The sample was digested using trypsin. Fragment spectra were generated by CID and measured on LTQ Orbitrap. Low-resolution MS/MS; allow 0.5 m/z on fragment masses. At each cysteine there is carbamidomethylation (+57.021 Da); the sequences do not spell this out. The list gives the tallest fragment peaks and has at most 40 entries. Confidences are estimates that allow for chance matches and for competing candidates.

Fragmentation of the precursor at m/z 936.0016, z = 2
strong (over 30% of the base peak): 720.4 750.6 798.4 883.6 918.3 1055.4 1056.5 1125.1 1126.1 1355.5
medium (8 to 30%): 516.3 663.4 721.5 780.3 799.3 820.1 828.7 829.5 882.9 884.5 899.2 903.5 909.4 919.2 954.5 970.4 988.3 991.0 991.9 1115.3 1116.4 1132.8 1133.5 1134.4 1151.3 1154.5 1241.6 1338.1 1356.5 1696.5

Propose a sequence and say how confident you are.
{"TLTSLNSVTAYGFDLIR": 0.99}

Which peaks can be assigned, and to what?
y4 or b5 516.3
y5 663.4
y6 720.4
y6 M+1 721.5
b8-H2O 798.4
y15-H2O++ 820.1
y7 883.6
y7 M+1 884.5
y8 954.5
b10-H2O 970.4
b10 988.3
y9 1055.4
y9 M+1 1056.5
b11-H2O 1133.5
y10 1154.5
y11 1241.6
y12 1355.5
y12 M+1 1356.5

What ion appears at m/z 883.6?
m/z: 883.6 | Ion: y7 | Description: the last 7 residues (YGFDLIR), charge 1+

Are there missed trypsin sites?
None present.

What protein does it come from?
5-methyltetrahydropteroyltriglutamate--homocysteine methyltransferase 1 (Os12g0623900, Q2QLY5), residues 254 to 270; number of other genes with the same peptide: 2.